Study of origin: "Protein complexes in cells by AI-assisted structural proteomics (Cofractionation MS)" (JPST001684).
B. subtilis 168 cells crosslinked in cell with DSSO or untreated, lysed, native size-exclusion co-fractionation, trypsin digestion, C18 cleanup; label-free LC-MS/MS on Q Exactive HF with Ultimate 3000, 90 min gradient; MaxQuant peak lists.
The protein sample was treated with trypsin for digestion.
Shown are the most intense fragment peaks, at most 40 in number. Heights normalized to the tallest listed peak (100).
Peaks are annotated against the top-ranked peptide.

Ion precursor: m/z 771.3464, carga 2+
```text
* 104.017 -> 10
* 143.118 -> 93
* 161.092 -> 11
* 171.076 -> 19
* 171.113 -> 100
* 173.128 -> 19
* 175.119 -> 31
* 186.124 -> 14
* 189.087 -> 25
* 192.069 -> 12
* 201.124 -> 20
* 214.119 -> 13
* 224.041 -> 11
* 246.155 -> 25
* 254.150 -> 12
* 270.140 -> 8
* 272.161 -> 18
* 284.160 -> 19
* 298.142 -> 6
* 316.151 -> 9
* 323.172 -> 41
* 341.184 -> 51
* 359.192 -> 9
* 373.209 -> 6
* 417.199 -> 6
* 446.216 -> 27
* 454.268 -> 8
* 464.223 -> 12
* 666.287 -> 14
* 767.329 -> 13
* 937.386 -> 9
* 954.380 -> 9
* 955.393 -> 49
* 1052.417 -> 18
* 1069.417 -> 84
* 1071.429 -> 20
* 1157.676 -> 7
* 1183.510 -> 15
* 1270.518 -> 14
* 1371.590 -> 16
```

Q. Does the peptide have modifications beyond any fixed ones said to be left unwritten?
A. Yes, the peptide carries dioxidation on W12.

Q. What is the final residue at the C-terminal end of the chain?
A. Arginine, R.

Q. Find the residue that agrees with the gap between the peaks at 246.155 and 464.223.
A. The gap is 218.068, which matches tryptophan (W) with dioxidation, residue mass 218.069.

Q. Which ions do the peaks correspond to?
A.
143.12,a2
161.09,int TS-CO
171.08,int TS-H2O
171.11,b2
173.13,int VT-CO
175.12,y1
189.09,int TS
201.12,int VT
246.16,y2
254.15,b3-H2O
272.16,b3
298.14,int SID-H2O
316.15,int SID
341.18,b4-H2O
359.19,b4
417.20,int TSID
446.22,y3-H2O
454.27,b5-H2O
464.22,y3
666.29,y5
767.33,y6
937.39,y8-H2O
955.39,y8
1052.42,y9-H2O
1183.51,y10
1270.52,y11
1371.59,y12

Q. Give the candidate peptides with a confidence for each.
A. AVTSIDGMTSDW[+31.9898]AR
Confidence: high, 90%

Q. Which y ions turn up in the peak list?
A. y1, y2, y3, y5, y6, y8, y10, y11 and y12.

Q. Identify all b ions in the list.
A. b2, b3 and b4.

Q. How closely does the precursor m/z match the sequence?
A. Theoretical m/z 771.3487; mass error -2.9 ppm.